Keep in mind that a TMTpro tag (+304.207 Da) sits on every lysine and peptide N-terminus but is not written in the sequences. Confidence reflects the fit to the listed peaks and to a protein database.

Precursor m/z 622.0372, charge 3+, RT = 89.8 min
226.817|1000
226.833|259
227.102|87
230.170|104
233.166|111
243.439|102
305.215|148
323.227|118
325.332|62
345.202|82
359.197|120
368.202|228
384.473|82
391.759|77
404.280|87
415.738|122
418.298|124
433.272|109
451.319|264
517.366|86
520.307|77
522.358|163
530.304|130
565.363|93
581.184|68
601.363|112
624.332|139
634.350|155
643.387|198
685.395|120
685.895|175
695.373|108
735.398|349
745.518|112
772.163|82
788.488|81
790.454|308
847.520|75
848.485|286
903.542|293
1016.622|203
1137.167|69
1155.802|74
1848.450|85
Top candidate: QSNTLLIFINQIR
Match confidence: confident, 99%
PTMs: only the fixed ones
Formula: C78[13C]7H143N21[15N]2O23
Theoretical neutral mass: 1863.0903 Da
Precursor mass error: -0.3 ppm
Explained intensity: 34%
Bonds covered: 9 of 12
Interpreted peaks: y4 = 530.304; y5 = 643.387; y6 = 790.454; y7 = 903.542; y8 = 1016.622; y9++ = 565.363; b1 = 433.272; b2 = 520.307; b3 = 634.350; b4 = 735.398; b5 = 848.485; whole tag = 305.215

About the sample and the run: Peptides were generated by digestion with trypsin. Source instrument: Orbitrap Fusion Lumos.